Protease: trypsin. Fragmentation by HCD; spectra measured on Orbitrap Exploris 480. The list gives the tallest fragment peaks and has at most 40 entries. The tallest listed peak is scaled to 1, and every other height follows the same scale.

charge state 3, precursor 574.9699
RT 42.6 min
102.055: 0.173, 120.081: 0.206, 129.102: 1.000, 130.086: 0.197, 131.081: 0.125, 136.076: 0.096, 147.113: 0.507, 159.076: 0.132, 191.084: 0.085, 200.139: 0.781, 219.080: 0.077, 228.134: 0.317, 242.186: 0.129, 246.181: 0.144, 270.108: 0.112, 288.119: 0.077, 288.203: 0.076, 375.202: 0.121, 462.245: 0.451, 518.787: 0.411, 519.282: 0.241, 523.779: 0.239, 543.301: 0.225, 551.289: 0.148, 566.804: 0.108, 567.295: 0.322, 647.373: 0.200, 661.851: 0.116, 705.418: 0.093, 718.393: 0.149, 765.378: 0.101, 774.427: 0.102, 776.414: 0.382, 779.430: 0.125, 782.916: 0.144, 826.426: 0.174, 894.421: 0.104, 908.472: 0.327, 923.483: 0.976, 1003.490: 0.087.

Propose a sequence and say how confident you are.
ASELKTAKEFNEEVK
Confidence: very strong
Other candidates: n/a

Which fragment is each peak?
{"147.11": "y1", "246.18": "y2", "765.38": "y6", "894.42": "y7", "661.85": "y11^2", "718.39": "y12^2", "782.92": "y13^2", "826.43": "y14^2", "551.29": "y14^3", "159.08": "b2", "288.12": "b3", "129.10": "y1-18", "130.09": "y1-17", "270.11": "b3-18", "131.08": "a2", "102.06": "imm. E", "120.08": "imm. F"}
Likely interfering peptide: NLFEKAETAK [z=2] - b2 228.13, b3 375.20, y6 647.37, y7 776.41, y8 923.48